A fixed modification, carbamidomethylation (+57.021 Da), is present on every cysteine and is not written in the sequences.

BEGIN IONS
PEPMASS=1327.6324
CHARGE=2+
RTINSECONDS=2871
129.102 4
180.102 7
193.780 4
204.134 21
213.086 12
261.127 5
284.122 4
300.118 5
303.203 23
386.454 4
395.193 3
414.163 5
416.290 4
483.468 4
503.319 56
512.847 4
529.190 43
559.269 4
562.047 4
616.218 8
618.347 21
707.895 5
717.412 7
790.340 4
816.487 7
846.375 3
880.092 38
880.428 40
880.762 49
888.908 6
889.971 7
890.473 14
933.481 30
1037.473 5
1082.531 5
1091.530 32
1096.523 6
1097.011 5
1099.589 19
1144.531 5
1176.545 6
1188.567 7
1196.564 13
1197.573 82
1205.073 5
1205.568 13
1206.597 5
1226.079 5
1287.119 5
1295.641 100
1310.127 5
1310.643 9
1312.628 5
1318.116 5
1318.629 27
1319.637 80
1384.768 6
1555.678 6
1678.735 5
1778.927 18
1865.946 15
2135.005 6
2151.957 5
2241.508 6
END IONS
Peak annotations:
y2 204.134
y3 303.203
y4 416.290
y5 503.319
y6 618.347
y7 717.412
y8 816.487
y11 1099.589
y13 1384.768
y17 1778.927
y17^2 889.971
y18 1865.946
y18^2 933.481
y21^2 1091.530
y23^2 1197.573
b2 261.127
b14 1555.678
b20 2151.957
b22^2 1176.545
b23^2 1226.079
y1-H2O 129.102
y21-H2O^2 1082.531
y23-H2O^2 1188.567
b16-H2O^2 846.375
precursor-CH4SO^2 1295.641
precursor-H2O^2 1318.629
internal-PD 213.086
internal-PDS 300.118
internal-PPAE 395.193
internal-PDSN 414.163
internal-PDSND 529.190
internal-PDSNDS 616.218
y17^2 iso1 890.473
First choice: IM(+15.99)PDSNDSPPAEREPGEVVDSLVGK
Match confidence: confident
PTMs: oxidation on M2
Calculated mass: 2653.2541 Da
Precursor error: -1.5 ppm
Share of listed intensity explained: 63%
Backbone bonds with an ion: 13 of 24
From protein: Spindlin-1 (SPIN1, Q9Y657)
Taxon: Homo sapiens

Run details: Taxon: Homo sapiens. The protease here was trypsin. Fragmentation used: HCD.